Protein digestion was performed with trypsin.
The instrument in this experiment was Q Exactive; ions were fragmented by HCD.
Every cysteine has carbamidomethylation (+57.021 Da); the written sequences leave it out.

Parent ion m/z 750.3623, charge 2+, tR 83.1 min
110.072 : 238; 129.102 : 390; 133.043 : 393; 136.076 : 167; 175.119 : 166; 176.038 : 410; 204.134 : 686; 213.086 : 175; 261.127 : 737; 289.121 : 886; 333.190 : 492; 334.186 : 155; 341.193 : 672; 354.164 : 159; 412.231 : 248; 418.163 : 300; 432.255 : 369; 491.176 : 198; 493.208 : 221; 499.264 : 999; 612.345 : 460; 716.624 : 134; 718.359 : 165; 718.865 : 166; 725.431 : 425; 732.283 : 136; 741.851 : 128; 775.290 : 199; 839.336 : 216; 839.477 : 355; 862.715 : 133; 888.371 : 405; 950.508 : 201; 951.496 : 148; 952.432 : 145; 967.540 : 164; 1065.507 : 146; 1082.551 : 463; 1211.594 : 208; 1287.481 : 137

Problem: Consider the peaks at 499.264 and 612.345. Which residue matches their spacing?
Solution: The gap is 113.081, which matches leucine or isoleucine (L/I), residue mass 113.084.

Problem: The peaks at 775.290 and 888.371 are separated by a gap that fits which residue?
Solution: The two peaks differ by 113.081; this matches leucine or isoleucine (L/I), residue mass 113.084.

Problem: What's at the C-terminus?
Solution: K = lysine.

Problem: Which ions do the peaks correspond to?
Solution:
mz,ion
204.134,y2
341.193,y3
412.231,y4
499.264,y5
612.345,y6
725.431,y7
839.477,y8
967.540,y9
1082.551,y10
1211.594,y11
176.038,b1
289.121,b2
418.163,b3
775.290,b6
888.371,b7
129.102,y1-H2O
950.508,y9-NH3
354.164,b3-CH4SO
261.127,a2
718.359,prec-CH4SO++
741.851,prec-NH3++
110.072,H immonium
718.865,prec-CH4SO++ M+1

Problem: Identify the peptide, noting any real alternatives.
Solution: (fo)-M(ox)LEDQNLISAHGK
Chance of being right: 90%
Alternatives: none in contention

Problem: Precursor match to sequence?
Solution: Calculation gives m/z 750.3616, hence an error of +1.0 ppm.